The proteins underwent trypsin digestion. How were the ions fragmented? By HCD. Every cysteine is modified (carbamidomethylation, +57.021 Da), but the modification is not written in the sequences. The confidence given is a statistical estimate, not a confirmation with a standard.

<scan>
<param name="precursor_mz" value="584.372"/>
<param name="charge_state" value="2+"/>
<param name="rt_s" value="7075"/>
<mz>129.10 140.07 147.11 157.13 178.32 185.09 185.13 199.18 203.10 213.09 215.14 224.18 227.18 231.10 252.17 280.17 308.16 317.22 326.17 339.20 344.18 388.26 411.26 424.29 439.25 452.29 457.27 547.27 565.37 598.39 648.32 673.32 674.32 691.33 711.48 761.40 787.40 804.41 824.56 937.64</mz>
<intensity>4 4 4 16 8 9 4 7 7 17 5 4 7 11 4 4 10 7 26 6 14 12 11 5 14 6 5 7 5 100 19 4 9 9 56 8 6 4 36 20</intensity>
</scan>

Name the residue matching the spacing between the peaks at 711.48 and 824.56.
With a residue mass of 113.08, leucine or isoleucine (L/I) matches the gap of 113.08.

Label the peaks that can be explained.
147.11 y1+, 317.22 y3+, 388.26 y4+, 598.39 y6+, 711.48 y7+, 824.56 y8+, 937.64 y9+, 231.10 b2+, 344.18 b3+, 457.27 b4+, 129.10 y1-H2O+, 213.09 b2-H2O+, 326.17 b3-H2O+, 439.25 b4-H2O+, 203.10 a2+, 157.13 internal-IA-CO, 185.13 internal-IA, 199.18 internal-LL-CO, 215.14 internal-TL, 227.18 internal-LL, 339.20 internal-PIAG, 452.29 internal-PIAGL

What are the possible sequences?
1. ETLLLPIAGLK: high, 99%

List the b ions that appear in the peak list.
b2, b3 and b4.

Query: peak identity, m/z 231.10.
At m/z 231.10: b2+, corresponding to the first 2 residues (ET), charge 1+.

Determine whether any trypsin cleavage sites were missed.
No missed sites.

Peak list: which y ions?
y1, y3, y4, y6, y7, y8 and y9.